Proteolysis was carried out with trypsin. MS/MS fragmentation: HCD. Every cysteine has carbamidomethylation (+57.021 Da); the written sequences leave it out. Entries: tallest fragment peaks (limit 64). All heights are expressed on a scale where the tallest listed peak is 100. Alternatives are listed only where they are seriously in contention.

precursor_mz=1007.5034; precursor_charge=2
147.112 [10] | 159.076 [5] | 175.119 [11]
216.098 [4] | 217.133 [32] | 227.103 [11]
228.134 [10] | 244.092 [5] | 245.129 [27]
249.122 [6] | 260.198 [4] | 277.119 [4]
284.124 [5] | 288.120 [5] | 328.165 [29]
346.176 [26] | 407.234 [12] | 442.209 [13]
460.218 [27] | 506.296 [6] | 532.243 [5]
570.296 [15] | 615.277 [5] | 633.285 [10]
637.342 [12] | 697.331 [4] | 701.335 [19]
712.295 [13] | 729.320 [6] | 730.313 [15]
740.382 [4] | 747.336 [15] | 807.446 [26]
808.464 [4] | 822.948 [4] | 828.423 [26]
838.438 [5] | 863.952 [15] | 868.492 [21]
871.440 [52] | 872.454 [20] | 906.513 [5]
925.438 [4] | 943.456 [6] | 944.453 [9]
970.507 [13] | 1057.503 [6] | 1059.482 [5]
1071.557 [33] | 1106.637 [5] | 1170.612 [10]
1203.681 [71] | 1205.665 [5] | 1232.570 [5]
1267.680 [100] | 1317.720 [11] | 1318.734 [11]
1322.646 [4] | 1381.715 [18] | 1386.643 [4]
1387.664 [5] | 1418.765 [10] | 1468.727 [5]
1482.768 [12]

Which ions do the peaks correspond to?
147.11  y1
159.08  b2
216.10  int. TN
217.13  int. PF-CO
227.10  int. EP
245.13  int. PF
249.12  int. FT
260.20  y2
284.12  int. GEP
288.12  b3
328.17  int. PFT-H2O
346.18  int. PFT
407.23  y3
460.22  int. PFTN
506.30  y4-CH4SO
532.24  b5
570.30  y4
615.28  b6-H2O
633.29  b6
637.34  y5-CH4SO
701.34  y5
729.32  b7-H2O
730.31  b7-NH3
747.34  b7
807.45  y7-CH4SO
863.95  y15^2
871.44  y7
906.51  y8-CH4SO
925.44  b9-H2O
943.46  b9
970.51  y8
1071.56  y9
1170.61  y10
1203.68  y11-CH4SO
1267.68  y11
1317.72  y12-CH4SO
1318.73  y12-CH4SO 13C
1381.72  y12
1418.77  y13-CH4SO
1482.77  y13

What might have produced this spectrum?
TGEPFTNPVTVGIMYM(ox)LK, 99%

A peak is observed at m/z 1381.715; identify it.
What appears at m/z 1381.715 is y12, namely the last 12 residues (NPVTVGIMYMLK), charge 1+.

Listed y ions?
y1, y2, y3, y4, y5, y7, y8, y9, y10, y11, y12, y13 and y15.

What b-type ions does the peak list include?
b2, b3, b5, b6, b7 and b9.

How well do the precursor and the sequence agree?
Theoretical m/z 1007.5048; mass error -1.4 ppm.